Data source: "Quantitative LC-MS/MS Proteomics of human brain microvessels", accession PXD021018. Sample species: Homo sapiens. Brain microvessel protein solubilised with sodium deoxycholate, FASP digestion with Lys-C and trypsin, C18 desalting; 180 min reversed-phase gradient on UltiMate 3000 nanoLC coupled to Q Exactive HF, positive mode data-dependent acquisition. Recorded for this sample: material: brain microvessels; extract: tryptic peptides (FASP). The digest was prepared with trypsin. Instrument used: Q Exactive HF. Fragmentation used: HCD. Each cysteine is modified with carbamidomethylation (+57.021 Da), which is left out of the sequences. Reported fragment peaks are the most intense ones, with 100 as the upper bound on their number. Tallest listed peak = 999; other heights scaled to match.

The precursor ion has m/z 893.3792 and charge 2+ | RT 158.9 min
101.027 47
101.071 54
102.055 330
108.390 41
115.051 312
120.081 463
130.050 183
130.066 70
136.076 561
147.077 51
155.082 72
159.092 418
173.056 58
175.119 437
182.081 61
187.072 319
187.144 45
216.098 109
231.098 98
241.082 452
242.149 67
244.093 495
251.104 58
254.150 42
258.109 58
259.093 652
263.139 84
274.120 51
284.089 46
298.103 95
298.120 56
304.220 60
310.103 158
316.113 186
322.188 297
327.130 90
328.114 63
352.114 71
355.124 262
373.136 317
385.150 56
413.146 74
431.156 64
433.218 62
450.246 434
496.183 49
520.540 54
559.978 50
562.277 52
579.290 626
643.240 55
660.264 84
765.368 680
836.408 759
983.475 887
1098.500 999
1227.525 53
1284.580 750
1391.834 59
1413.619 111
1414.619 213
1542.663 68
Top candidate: GGEEEWDFAWEQFR (99%)
Modifications: none; Calculated mass: 1784.7431 Da; Cleavages seen: 12 of 13; Termini: one end was not made by the enzyme
Peak annotations:
- immonium Q, 101.071
- immonium E, 102.055
- b2, 115.051
- immonium F, 120.081
- immonium W, 159.092
- y1, 175.119
- internal-GE, 187.072
- a3, 216.098
- internal-EE-CO, 231.098
- internal-EE-H2O, 241.082
- b3, 244.093
- internal-EQ, 258.109
- internal-EE, 259.093
- internal-GEE-H2O, 298.103
- internal-GEE, 316.113
- y2, 322.188
- b4-H2O, 355.124
- b4, 373.136
- internal-EWD-H2O, 413.146
- internal-EWD, 431.156
- y3-NH3, 433.218
- y3, 450.246
- y4, 579.290
- y5, 765.368
- y6, 836.408
- y7, 983.475
- y8, 1098.500
- y9, 1284.580
- y10, 1413.619
- y11, 1542.663